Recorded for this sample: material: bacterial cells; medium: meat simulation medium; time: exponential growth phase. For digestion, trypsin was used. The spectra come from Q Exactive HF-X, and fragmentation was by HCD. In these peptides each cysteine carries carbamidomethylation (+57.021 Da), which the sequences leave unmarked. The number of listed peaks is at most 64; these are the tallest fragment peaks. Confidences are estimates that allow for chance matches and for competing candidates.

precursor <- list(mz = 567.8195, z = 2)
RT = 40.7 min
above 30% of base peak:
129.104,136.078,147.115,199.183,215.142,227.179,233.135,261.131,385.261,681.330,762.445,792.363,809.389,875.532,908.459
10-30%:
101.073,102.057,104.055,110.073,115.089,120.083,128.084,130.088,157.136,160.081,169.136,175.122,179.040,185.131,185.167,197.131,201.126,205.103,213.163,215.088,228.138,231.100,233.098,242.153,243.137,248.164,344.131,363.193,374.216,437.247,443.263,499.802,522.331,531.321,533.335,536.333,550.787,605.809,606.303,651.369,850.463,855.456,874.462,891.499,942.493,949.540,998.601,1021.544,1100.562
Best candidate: LLVQNGFSEK
P(correct): 99%
Runners-up: n/a
Mods: none | Calculated monoisotopic mass: 1133.6081 Da | Precursor mass error: +14.4 ppm | Share of listed intensity explained: 31%
Peak labels:
  101.073 Q immonium
  102.057 E immonium
  120.083 F immonium
  129.104 y1-H2O
  130.088 y1-NH3
  147.115 y1
  199.183 a2
  227.179 b2
  363.193 y3
  681.330 y6
  792.363 y7-NH3
  809.389 y7
  908.459 y8
  1021.544 y9
Probably mixed in: MTELQGTSGFEHPIR (3+, m/z 568.29): y1 175.122, b2 233.098, y3 385.261, y5 651.369, y7 855.456, y8 942.493, y10 1100.562